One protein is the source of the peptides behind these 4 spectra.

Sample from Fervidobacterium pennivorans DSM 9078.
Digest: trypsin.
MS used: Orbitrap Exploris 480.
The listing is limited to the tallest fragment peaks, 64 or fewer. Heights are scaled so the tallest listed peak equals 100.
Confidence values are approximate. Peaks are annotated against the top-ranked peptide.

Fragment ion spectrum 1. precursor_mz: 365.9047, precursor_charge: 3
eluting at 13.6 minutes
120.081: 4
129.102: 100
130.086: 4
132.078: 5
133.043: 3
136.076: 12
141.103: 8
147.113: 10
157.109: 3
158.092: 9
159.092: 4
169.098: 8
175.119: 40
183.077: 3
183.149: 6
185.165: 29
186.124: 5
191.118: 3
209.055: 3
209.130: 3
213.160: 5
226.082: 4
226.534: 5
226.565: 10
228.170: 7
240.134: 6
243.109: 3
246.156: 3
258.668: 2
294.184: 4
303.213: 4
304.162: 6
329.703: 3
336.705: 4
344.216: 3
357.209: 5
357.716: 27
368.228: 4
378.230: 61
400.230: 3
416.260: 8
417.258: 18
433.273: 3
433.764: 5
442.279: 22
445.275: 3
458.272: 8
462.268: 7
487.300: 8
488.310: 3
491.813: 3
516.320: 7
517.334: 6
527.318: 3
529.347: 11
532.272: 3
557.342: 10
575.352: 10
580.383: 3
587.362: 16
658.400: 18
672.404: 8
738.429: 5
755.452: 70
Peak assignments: {"y1": 175.119, "y2": 303.213, "y3": 417.258, "y3++": 209.130, "y4": 516.320, "y4++": 258.668, "y5": 587.362, "y5++": 294.184, "y6": 658.400, "y6++": 329.703, "y7": 755.452, "y7++": 378.230, "y8++": 442.279, "y9++": 491.813, "b2": 213.160, "b6": 580.383, "y1-H2O": 157.109, "y1-NH3": 158.092, "y3-NH3": 400.230, "y7-NH3": 738.429, "y8-NH3++": 433.764, "a2": 185.165, "int. PA-CO": 141.103, "int. PA": 169.098, "int. VK": 228.170, "int. PAA": 240.134, "int. KPAA": 368.228}
Proposed sequence: IVKPAAVNKR (0.99)

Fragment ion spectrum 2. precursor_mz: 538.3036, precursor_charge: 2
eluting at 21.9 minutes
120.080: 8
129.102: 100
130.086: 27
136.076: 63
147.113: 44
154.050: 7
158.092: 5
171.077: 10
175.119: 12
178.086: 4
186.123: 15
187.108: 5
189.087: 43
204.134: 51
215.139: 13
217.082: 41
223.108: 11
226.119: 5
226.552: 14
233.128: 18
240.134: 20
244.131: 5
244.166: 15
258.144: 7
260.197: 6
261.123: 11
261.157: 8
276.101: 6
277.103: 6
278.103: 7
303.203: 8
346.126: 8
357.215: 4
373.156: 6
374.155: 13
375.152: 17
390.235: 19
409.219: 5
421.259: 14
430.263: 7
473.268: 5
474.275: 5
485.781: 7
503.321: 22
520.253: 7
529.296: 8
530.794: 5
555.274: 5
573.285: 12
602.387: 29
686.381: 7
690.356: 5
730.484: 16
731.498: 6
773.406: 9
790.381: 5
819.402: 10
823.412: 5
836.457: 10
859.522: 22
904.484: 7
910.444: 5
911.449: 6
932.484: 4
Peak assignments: {"y1": 147.113, "y2": 204.134, "y3": 303.203, "y4": 390.235, "y5": 503.321, "y6": 602.387, "y7": 730.484, "y8": 859.522, "y8++": 430.263, "b2": 217.082, "b3": 346.126, "b5": 573.285, "b6": 686.381, "b7": 773.406, "y1-H2O": 129.102, "y1-NH3": 130.086, "y2-H2O": 186.123, "y2-NH3": 187.108, "y8-H2O++": 421.259, "y9-H2O++": 485.781, "b5-H2O": 555.274, "a2": 189.087, "precursor-H2O++": 529.296, "int. SVG-H2O": 226.119, "int. EK-H2O": 240.134, "int. SVG": 244.131, "int. EK": 258.144, "int. EKV": 357.215}
Proposed sequence: SEEKVLSVGK (0.99)

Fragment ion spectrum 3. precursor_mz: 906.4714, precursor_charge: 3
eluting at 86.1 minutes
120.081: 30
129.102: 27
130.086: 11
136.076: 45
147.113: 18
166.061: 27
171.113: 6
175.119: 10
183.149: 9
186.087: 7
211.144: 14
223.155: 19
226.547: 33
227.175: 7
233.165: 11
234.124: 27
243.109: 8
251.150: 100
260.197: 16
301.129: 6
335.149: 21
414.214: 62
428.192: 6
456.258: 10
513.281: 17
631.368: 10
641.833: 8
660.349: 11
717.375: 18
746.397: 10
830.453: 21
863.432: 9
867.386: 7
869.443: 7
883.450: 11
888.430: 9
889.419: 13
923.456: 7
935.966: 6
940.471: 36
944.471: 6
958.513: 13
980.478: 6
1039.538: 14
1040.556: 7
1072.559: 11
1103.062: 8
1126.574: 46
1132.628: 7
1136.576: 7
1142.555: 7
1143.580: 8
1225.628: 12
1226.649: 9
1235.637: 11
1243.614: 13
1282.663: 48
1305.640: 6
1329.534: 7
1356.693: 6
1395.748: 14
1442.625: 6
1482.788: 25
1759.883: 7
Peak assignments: {"y1": 147.113, "y2": 260.197, "y5": 631.368, "y6": 746.397, "y7": 883.450, "y8": 940.471, "y9": 1039.538, "y10": 1126.574, "y11": 1225.628, "y12": 1282.663, "y12++": 641.833, "y13": 1395.748, "y14": 1482.788, "y16": 1759.883, "y17++": 944.471, "y20++": 1103.062, "b2": 251.150, "b3": 414.214, "b4": 513.281, "b5": 660.349, "b6": 717.375, "b7": 830.453, "b8": 958.513, "b9": 1072.559, "y1-H2O": 129.102, "y1-NH3": 130.086, "y8-NH3": 923.456, "y17-NH3++": 935.966, "y21-H2O++": 1143.580, "b11-NH3": 1305.640, "a2": 223.155, "int. GI": 171.113, "int. QN": 243.109, "int. HY": 301.129, "imm. F": 120.081, "imm. Y": 136.076}
Proposed sequence: LHYVFGIQNYSLGVSVGHDLEELK (0.99)

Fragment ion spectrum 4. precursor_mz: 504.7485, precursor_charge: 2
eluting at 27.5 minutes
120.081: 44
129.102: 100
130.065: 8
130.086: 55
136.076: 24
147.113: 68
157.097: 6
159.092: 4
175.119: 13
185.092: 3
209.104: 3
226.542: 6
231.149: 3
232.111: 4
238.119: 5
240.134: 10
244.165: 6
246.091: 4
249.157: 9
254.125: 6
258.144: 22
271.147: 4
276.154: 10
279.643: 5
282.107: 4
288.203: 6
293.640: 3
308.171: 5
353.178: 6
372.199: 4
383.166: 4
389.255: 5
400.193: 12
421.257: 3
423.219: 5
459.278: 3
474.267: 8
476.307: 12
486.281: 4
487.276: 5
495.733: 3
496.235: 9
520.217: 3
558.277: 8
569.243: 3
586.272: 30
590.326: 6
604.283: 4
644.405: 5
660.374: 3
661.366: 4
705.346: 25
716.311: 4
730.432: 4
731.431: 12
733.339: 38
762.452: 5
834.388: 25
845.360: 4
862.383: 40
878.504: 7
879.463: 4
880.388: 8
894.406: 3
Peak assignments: {"y1": 147.113, "y2": 276.154, "y3": 423.219, "b2": 271.147, "b3": 400.193, "b4": 586.272, "b4++": 293.640, "b5": 733.339, "b6": 862.383, "y1-H2O": 129.102, "y1-NH3": 130.086, "y2-H2O": 258.144, "b2-NH3": 254.125, "b3-NH3": 383.166, "b4-NH3": 569.243, "b5-NH3": 716.311, "b6-NH3": 845.360, "a3": 372.199, "a4": 558.277, "a5": 705.346, "a6": 834.388, "precursor-NH3++": 496.235, "imm. F": 120.081, "imm. W": 159.092}
Proposed sequence: NREWFEK (0.99)

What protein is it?
Probable tRNA sulfurtransferase (thiI, H9UAT2).

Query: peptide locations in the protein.
NREWFEK (18-24), IVKPAAVNKR (33-42), LHYVFGIQNYSLGVSVGHDLEELK (62-85), SEEKVLSVGK (216-225).

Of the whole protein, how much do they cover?
Out of 390 residues, 51; that is 13%.